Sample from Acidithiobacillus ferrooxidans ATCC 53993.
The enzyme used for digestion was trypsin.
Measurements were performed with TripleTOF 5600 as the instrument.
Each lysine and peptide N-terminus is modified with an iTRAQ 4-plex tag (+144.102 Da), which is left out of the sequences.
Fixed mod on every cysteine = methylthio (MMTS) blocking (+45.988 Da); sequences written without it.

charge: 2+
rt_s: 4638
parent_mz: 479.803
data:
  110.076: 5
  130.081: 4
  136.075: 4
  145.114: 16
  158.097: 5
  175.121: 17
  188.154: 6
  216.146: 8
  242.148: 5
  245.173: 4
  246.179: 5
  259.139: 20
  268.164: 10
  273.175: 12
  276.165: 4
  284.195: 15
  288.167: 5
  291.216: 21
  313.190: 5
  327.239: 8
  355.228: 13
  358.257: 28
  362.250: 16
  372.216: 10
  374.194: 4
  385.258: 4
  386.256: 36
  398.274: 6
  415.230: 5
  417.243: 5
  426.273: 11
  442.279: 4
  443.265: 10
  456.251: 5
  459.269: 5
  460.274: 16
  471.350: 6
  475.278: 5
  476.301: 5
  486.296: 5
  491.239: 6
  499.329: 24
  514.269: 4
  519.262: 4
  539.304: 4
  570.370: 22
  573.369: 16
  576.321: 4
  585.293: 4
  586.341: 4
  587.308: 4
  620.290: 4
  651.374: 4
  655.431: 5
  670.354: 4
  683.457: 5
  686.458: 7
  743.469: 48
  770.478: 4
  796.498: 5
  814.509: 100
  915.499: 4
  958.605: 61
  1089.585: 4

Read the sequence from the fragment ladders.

The neutral mass calculated from the precursor m/z 479.803 and charge 2+ is 957.591 Da.

y series, read from the C-terminus, beginning at water plus a proton (19.018):
y1 175.121: +156.103 = R
y2 276.165: +101.044 = T
y 573.369: +297.204 = an unresolved gap
y 686.458: +113.089 = L/I
y 743.469: +57.011 = G
Step from the final y ion to the whole peptide (MH+): 215.13 = A with the terminal +144.10

We read the b series from the N-terminus, starting from a proton (1.007):
b1 216.146: +215.139 = A with the terminal +144.10
b3 386.256: +170.110 = perhaps A + V, or G + L/I (order unknown)
b4 499.329: +113.073 = L/I
b5 570.370: +71.041 = A
b6 683.457: +113.087 = L/I
Gap from the last b ion to MH+ - H2O: 257.13 = perhaps A + W, or R + T (order unknown)

This spectrum was matched to AGLLALTR, which has a computed mass of 957.609 Da. Note that the steps do not separate L from I.

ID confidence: 99%
Peaks accounted for: y1+ = 175.121; a1+ = 188.154; b1+ = 216.146; a2+ = 245.173; y2-NH3+ = 259.139; y2+ = 276.165; int GLL = 284.195; a3+ = 358.257; b3+ = 386.256; y4-H2O+ = 442.279; y4-NH3+ = 443.265; b4+ = 499.329; b5+ = 570.370; y5+ = 573.369; b6+ = 683.457; y6+ = 686.458; y7+ = 743.469